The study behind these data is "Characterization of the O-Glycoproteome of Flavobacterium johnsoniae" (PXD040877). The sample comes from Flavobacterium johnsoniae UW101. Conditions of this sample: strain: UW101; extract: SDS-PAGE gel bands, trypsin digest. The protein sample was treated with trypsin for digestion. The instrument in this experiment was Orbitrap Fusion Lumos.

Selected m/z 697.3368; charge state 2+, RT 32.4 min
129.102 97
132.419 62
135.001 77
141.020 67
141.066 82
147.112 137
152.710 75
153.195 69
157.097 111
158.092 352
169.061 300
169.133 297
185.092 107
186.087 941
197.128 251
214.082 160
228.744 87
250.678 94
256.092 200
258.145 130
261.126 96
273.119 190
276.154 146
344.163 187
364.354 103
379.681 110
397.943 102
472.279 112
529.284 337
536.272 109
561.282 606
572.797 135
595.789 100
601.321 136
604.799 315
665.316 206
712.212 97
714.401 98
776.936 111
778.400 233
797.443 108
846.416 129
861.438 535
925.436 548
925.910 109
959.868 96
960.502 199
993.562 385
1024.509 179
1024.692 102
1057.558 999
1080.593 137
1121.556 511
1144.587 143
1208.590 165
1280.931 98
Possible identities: {"NASPVM(ox)LEM(ox)IEK": "99%"}
Modifications: oxidation on M6 and oxidation on M9
Elemental formula: C58H100N14O21S2
Matched intensity: 79%
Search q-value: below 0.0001
Protein match: Uncharacterized protein (Fjoh_0935, A5FLF6)
Protein positions: 118-129
Organism: Flavobacterium johnsoniae
Measured neutral mass: 1392.659 Da
Stretches of unproven order: N1-A2, M9-I10
Assigned peaks: 129.102 [y1-18]; 147.112 [y1]; 157.097 [internal-SP-28]; 158.092 [a2]; 169.061 [b2-17]; 169.133 [internal-PV-28]; 185.092 [internal-SP]; 186.087 [b2]; 197.128 [internal-PV]; 256.092 [b3-17]; 258.145 [y2-18]; 261.126 [internal-M(ox)L]; 273.119 [b3]; 276.154 [y2]; 344.163 [internal-PVM(ox)]; 472.279 [y4-64]; 529.284 [y9-64^2+]; 536.272 [y4]; 561.282 [y9^2+]; 572.797 [y10-64^2+]; 595.789 [y10-18^2+]; 601.321 [y5-64]; 604.799 [y10^2+]; 665.316 [y5]; 714.401 [y6-64]; 778.400 [y6]; 861.438 [y7-64]; 925.436 [y7]; 960.502 [y8-64]; 1024.509 [y8]; 1057.558 [y9-64]; 1121.556 [y9]; 1144.587 [y10-64]; 1208.590 [y10]